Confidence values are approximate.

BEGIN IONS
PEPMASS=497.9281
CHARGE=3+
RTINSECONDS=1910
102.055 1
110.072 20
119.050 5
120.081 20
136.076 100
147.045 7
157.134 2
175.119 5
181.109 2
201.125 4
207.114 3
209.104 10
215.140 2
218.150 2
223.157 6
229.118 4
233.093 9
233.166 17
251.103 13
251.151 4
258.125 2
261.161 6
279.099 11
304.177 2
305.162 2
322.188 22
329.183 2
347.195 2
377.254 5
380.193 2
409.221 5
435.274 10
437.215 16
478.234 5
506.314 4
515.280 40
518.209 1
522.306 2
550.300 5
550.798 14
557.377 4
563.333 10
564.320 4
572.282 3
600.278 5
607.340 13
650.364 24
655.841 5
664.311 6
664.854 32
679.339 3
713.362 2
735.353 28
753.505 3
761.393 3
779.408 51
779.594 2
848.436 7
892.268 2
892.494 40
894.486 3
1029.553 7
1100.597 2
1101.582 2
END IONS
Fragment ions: 175.119 y1 +R, 322.188 y2 +F, 435.274 y3 +I, 506.314 y4 +A, 563.333 y5 +G, 650.364 y6 +S, 779.408 y7 +E, 892.494 y8 +I, 1029.553 y9 +H, 515.280 y9(2+), 1100.597 y10 +A, 550.798 y10(2+), 607.340 y11(2+) +L, 664.854 y12(2+) +D, 279.099 b2 +YD, 600.278 b5 +LAH, 713.362 b6 +I, 304.177 y2-H2O, 305.162 y2-NH3, 761.393 y7-H2O, 251.103 a2, 572.282 a5, 181.109 internal-AH-CO, 201.125 internal-DL-CO, 209.104 internal-AH, 223.157 internal-HI-CO, 229.118 internal-DL, 251.151 internal-HI, 329.183 internal-SGAI, 380.193 internal-HIE, 437.215 internal-DLAH, 102.055 imm(E), 110.072 imm(H), 120.081 imm(F), 136.076 imm(Y)
ID: YDLAHIESGAIFR
Estimated probability: 99%
PTMs: none; Molecular formula: C68H102N18O20; Calculated monoisotopic mass: 1490.7518 Da; Precursor error: +7.2 ppm; Explained intensity: 78%; Backbone bonds with an ion: 12 of 12; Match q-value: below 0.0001; Neutral mass: 1490.762 Da
Looks chimeric with: FLAWMEAK [z=2] - 218.150 y2, 261.161 b2, 347.195 y3, 478.234 y4, 664.311 y5, 735.353 y6, 848.436 y7

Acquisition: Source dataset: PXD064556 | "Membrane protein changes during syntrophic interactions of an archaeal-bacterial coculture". The study covers Nitratidesulfovibrio vulgaris str. Hildenborough and Methanococcus maripaludis S2. Recorded for this sample: material: whole cells; medium: CCMA medium, anaerobic, 37 °C; time: stationary phase. The peptides result from digestion with trypsin. Fragmentation by HCD; spectra measured on Orbitrap Exploris 480.